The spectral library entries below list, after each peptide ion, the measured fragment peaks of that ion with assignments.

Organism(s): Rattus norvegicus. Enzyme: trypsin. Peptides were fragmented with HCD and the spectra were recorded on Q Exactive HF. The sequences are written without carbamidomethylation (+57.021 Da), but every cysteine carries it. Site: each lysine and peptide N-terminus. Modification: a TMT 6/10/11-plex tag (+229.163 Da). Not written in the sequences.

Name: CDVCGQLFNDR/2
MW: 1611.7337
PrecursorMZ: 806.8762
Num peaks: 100
107.967 4
110.071 9
112.087 8 Imm-R-NH3
116.071 4
120.081 33 Imm-F
133.043 4 Imm-C(cam)
158.092 6 y1-NH3
175.119 100 y1
175.156 5
186.086 5
230.077 5
230.171 56 tag ion
248.181 11
273.118 6 y2-NH3
304.309 6
358.230 14
359.226 5
362.204 7 a1
370.137 4
376.278 14
387.162 10 y3-NH3
390.201 17 b1
404.188 4 y3
408.212 5
433.239 4
459.275 8
480.286 13
487.273 7
505.228 51 b2
505.301 4
506.301 5
534.230 5 y4-NH3
537.287 5
551.259 5 y4
572.361 20
604.298 18 b3
608.313 8
618.380 4
619.386 20
629.386 9
664.337 7 y5
670.659 4
678.427 4
688.399 6
705.416 10
706.418 77
709.364 4
725.387 5
726.417 6
757.447 16
761.363 7
764.328 11 b4
766.385 19
774.927 9
775.437 14
784.387 4
784.885 4
787.085 6
789.429 8
790.420 7
797.939 12
798.356 17 prec-NH3++
802.073 5
802.416 46
802.742 8
808.747 8
821.348 7 b5
841.414 7
849.417 7 y7
871.474 7
881.419 11
882.410 5
921.411 4 a6
949.405 26 b6
968.987 4
983.468 4
986.504 6
1009.463 10 y8
1010.453 7
1041.439 9
1062.494 16 b7
1108.526 28 y9
1110.505 6
1124.549 6
1128.475 12
1133.080 5
1133.564 8
1144.571 6
1209.549 5 b8
1210.553 7 b8 13C
1223.544 10 y10
1332.546 7
1333.570 4
1383.577 7
1384.599 5
1438.635 25 b10
1440.614 7
1454.621 12
1455.619 33
1456.618 34
Assignment confidence: almost certain, 99%

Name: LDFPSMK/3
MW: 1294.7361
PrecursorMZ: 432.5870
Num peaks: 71
103.055 1
104.053 15 Imm-M
120.081 41 Imm-F
120.091 1
136.076 2
139.087 2
153.066 1
157.097 4 int. PS-CO
167.081 2 int. PS-H2O
173.149 2
175.157 1
176.160 2
185.056 1
185.093 4 int. PS
199.005 1
216.650 3
216.669 5
216.689 4
216.708 2
216.760 1
217.776 7
217.811 3
229.167 3
230.171 37 tag ion
245.129 1 int. FP
248.181 2
276.170 5
278.181 3
279.180 2
304.284 1
315.261 3 a1
328.833 1
330.271 1
339.261 1
343.255 10 b1
346.204 3 y4++
359.248 1 y1-NH3
360.284 1
362.025 2
375.276 2
376.276 56 y1
376.318 1
386.300 1
413.734 6
414.981 1
415.095 2
415.286 2
426.581 2 prec-H2O+++
426.921 1
457.281 4
458.206 2
458.282 100 b2
458.358 2
505.316 3
506.310 1
507.317 33 y2
535.786 1
576.336 6 y3-H2O
577.355 19 a3
593.336 2
594.349 35 y3
596.346 3
604.333 26
605.349 70 b3
635.362 1
673.386 5 y4-H2O
691.405 4 y4
761.439 3 a5
771.432 6 b5-H2O
772.425 2
789.430 5 b5
Assignment confidence: almost certain, 99%

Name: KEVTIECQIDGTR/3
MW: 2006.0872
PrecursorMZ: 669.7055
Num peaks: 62
110.071 7
158.092 11 y1-NH3
175.119 29 y1
209.743 4
217.703 5
217.740 7
217.759 23
217.780 17
217.805 5
217.835 4
230.170 14 tag ion
247.796 4
248.181 17
254.124 5
289.096 5 int. CQ
289.160 6
290.146 7
294.218 7 b1++
304.303 12
333.189 100 y3
344.744 8
358.740 29 b2++
376.272 6
394.275 8
408.273 16 b3++
444.803 5
448.212 7 y4
458.798 20 b4++
459.305 8
501.315 5
509.392 4
515.339 18 b5++
524.314 4
564.813 7
579.858 21 b6++
588.088 4
600.356 8
614.353 12
629.346 8
637.384 74
655.031 13
655.719 5
659.874 14 b7++
660.887 7
664.034 9 prec-NH3+++
664.679 6
678.398 6
710.420 6
723.904 16 b8++
780.951 8
837.960 40 b10++
849.389 14 y7
916.992 8 b12++
921.453 12
924.983 12
925.489 28
926.492 37
978.426 19 y8
1091.514 6 y9
1192.555 16 y10
1291.630 8 y11
1793.016 5
Assignment confidence: almost certain, 99%

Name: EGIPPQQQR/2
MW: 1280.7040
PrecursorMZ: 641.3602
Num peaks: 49
101.072 7 Imm-Q
110.072 9
112.087 5 Imm-R-NH3
158.092 6 y1-NH3
161.869 4
175.119 25 y1
218.490 22
218.516 7
230.170 31 tag ion
248.181 7
313.691 4
323.171 8 int. PPQ
331.219 7 a1
359.213 26 b1
376.276 5
409.176 4
416.235 32 b2
433.299 4
460.272 9
460.771 9
501.325 41 a3
524.800 7
529.319 100 b3
567.343 9
570.334 4
571.344 6
579.290 6 int. PPQQQ
581.345 16
609.361 5
610.340 5
610.861 12
624.864 9
626.372 4 b4
632.372 5
632.845 6 prec-NH3++
656.352 6 y5
693.365 5
736.375 18 y6-NH3
753.401 87 y6
755.399 5
851.485 12 b6
852.503 5
923.502 25 y8
979.526 5
1052.559 8
1107.597 6 b8
1123.590 13
1124.599 37
1127.601 26
Assignment confidence: almost certain, 99%